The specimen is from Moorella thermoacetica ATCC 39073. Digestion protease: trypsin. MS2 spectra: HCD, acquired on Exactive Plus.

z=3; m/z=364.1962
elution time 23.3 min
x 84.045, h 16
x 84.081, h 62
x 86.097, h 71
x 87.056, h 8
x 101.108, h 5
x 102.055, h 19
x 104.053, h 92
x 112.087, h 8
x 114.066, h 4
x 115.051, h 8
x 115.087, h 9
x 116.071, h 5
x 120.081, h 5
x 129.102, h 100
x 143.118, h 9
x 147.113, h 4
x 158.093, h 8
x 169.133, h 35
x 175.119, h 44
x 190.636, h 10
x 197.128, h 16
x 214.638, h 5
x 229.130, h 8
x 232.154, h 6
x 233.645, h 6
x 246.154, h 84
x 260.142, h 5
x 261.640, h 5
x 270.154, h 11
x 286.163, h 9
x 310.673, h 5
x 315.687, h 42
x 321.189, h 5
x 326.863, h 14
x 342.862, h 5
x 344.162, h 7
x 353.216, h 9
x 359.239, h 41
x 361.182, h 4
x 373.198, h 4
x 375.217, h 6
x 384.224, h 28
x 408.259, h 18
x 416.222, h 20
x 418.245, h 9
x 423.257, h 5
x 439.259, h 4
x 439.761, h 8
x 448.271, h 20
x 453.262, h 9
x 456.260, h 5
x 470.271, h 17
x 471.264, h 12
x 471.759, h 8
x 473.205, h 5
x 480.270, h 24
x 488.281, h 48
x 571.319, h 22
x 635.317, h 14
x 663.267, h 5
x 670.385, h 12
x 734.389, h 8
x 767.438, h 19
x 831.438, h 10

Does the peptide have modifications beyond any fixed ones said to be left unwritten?
Yes, specifically oxidation on M5.

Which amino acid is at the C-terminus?
Arginine, R.

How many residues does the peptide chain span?
Residues: 9.

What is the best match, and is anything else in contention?
MKPVM[+15.9949]ELAR [near certain]

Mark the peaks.
84.045 is imm(E-H2O) | 84.081 is imm(K-NH3) | 86.097 is imm(L/I) | 101.108 is imm(K) | 102.055 is imm(E) | 104.053 is imm(M) | 112.087 is imm(R-NH3) | 158.093 is y1-NH3 | 169.133 is int(PV-CO) | 175.119 is y1 | 197.128 is int(PV) | 229.130 is y2-NH3 | 246.154 is y2 | 260.142 is b2 | 342.862 is prec-CH4SO³⁺ | 344.162 is int(PVM[+15.9949]) | 359.239 is y3 | 384.224 is y7-CH4SO²⁺ | 416.222 is y7²⁺ | 448.271 is y8-CH4SO²⁺ | 456.260 is b4 | 470.271 is y4-H2O | 471.759 is y8-NH3²⁺ | 473.205 is int(PVM[+15.9949]E) | 480.270 is y8²⁺ | 488.281 is y4 | 571.319 is y5-CH4SO | 635.317 is y5 | 670.385 is y6-CH4SO | 734.389 is y6 | 767.438 is y7-CH4SO | 831.438 is y7

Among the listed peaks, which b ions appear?
b2 and b4.